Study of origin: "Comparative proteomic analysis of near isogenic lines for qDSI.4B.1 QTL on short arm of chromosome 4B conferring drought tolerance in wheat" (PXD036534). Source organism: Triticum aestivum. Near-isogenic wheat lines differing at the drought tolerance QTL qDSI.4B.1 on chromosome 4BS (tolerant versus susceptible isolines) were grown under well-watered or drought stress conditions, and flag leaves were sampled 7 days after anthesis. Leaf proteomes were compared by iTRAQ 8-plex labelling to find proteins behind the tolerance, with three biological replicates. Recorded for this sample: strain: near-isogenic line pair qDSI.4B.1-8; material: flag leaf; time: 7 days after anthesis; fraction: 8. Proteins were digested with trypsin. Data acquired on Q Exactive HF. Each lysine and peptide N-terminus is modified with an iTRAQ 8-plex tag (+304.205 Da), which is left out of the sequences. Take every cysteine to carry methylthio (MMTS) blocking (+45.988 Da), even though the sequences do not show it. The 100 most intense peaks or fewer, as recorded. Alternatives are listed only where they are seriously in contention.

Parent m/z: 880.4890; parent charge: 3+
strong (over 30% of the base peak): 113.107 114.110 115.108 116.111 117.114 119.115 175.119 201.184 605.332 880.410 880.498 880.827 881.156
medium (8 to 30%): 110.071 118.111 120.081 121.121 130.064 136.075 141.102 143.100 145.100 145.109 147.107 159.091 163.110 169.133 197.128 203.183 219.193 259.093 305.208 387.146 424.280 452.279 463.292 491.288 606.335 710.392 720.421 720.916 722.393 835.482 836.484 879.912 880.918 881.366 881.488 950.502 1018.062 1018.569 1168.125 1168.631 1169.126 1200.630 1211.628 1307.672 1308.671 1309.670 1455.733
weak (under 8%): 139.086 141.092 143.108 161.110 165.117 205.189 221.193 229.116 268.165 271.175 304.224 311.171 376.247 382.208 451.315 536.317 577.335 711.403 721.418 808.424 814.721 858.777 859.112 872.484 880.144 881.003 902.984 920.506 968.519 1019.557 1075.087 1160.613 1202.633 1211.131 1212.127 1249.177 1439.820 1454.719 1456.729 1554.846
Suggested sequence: WNPVANVDGKDIWTFLR
Certainty: 99%
Competing matches: none found
Mods: only the fixed ones
Molecular formula: C109[13C]14H187N31[15N]2O31
Error: -1.1 ppm
Matched intensity: 52%
Measured neutral mass: 2638.445 Da
Ions assigned: 113.107 is reporter, 114.110 is reporter, 115.108 is reporter, 116.111 is reporter, 117.114 is reporter, 118.111 is reporter, 119.115 is reporter, 121.121 is reporter, 159.091 is W immonium, 175.119 is y1, 268.165 is PVA internal, 271.175 is y2-NH3, 305.208 is whole tag, 311.171 is NPV internal, 382.208 is NPVA internal, 463.292 is a1, 491.288 is b1, 536.317 is y4, 577.335 is a2, 605.332 is b2, 606.335 is b2 M+1, 720.421 is y9²⁺, 720.916 is y9²⁺ M+1, 721.418 is y9²⁺ M+2, 722.393 is y5, 835.482 is y6, 836.484 is y6 M+1, 872.484 is b5, 902.984 is b11²⁺, 950.502 is y7, 968.519 is b6-H2O, 1018.062 is y15²⁺, 1018.569 is y15²⁺ M+1, 1075.087 is y16²⁺, 1168.125 is b15-NH3²⁺, 1168.631 is b15-NH3²⁺ M+1, 1169.126 is b15-NH3²⁺ M+2, 1200.630 is b8, 1439.820 is y9, 1554.846 is y10